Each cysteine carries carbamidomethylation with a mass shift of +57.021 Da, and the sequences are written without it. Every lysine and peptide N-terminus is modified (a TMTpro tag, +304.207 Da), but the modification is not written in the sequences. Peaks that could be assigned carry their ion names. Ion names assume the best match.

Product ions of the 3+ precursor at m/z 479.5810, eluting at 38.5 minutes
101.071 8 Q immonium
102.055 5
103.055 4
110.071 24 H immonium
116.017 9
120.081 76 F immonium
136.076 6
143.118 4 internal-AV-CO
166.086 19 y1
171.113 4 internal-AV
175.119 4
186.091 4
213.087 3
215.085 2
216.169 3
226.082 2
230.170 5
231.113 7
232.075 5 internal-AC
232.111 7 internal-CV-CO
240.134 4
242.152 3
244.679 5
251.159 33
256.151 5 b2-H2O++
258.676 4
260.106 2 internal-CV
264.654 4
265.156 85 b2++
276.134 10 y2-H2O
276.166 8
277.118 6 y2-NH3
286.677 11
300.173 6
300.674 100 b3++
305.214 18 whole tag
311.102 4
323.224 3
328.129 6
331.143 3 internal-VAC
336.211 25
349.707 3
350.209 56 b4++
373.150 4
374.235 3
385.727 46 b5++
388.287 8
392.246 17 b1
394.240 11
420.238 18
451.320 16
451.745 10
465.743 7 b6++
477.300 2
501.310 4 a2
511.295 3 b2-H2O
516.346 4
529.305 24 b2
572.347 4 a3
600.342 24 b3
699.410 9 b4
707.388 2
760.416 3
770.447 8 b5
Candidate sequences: {"SHAVACVNQF": "very high, 99%"}
PTMs: only the fixed ones | Precursor error: +0.6 ppm | Matched intensity: 70% | Cleavages seen: 7 of 9 | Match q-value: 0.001 | Source protein: Transportin-1 (TNPO1, Q92973) | Observed mass: 1435.721 Da | Peptide ends: one end was not made by the enzyme | Residues whose order the peaks leave open: V7-Q9

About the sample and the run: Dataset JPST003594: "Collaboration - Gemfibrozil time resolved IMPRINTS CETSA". The material is from Homo sapiens. Sample details: strain: PC3; fraction: 7. Digestion protease: trypsin. Which instrument and fragmentation? Q Exactive and HCD.